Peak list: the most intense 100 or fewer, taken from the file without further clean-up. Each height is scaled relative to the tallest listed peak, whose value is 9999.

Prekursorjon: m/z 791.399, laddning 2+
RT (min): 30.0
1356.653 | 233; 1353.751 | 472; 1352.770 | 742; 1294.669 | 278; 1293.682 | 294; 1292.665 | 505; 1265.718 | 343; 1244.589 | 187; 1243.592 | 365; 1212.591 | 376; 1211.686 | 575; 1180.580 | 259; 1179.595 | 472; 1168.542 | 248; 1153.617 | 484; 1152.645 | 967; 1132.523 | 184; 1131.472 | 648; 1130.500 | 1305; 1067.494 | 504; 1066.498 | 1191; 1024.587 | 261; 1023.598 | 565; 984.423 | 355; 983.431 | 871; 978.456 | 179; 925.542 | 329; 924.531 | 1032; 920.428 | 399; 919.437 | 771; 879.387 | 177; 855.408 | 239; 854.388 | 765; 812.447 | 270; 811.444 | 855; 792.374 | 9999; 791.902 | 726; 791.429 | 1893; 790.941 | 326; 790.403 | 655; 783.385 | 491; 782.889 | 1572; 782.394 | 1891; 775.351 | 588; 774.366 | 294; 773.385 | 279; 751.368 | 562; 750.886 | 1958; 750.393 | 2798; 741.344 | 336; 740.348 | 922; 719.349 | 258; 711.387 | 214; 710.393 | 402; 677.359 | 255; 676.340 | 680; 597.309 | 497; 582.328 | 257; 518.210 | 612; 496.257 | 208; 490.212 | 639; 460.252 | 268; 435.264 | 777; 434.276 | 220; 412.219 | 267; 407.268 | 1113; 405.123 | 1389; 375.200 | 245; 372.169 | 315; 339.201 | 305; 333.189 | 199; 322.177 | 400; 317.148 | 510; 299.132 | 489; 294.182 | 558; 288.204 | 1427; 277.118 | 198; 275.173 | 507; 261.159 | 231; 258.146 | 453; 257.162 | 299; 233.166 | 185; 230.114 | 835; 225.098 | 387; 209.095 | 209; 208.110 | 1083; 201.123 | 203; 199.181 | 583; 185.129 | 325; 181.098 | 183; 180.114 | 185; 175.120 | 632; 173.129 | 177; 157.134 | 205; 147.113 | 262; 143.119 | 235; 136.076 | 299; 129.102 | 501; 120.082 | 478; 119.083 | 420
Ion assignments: 782.394 precursor-H2O²⁺, 782.889 precursor-H2O²⁺ isotope, 1130.500 y9, 1066.498 y9-CH4SO, 208.110 b2-H2O, 740.348 y6, 983.431 y8, 435.264 b4-NH3, 919.437 y8-CH4SO, 854.388 y7, 175.120 y1, 1292.665 y11-CH4SO, 1067.494 y9-CH4SO isotope, 783.385 precursor-H2O²⁺ 2nd isotope, 120.082 imm(F), 710.393 b6-H2O, 322.177 b3-NH3, 1243.592 y10, 339.201 b3, 136.076 imm(Y), 582.328 b5-NH3, 1356.653 y11, 434.276 b4-H2O, 711.387 b6-NH3, 209.095 b2-NH3, 496.257 y4, 333.189 y3, 1244.589 y10 isotope
Peptide call: QPIIFENPM[Oxidation]YSAR
Confidence: 99%
Mods: oxidation on M9
Intensity explained: 27%
Bonds covered: 9 of 12
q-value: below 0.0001
Protein's organism: Homo sapiens
Observed mass: 1580.783 Da

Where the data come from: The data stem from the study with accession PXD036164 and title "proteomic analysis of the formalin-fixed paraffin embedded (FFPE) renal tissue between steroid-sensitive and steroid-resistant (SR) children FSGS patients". Material from Homo sapiens was analysed. Digestion was done with trypsin. Spectra from Q Exactive HF, fragmentation method HCD.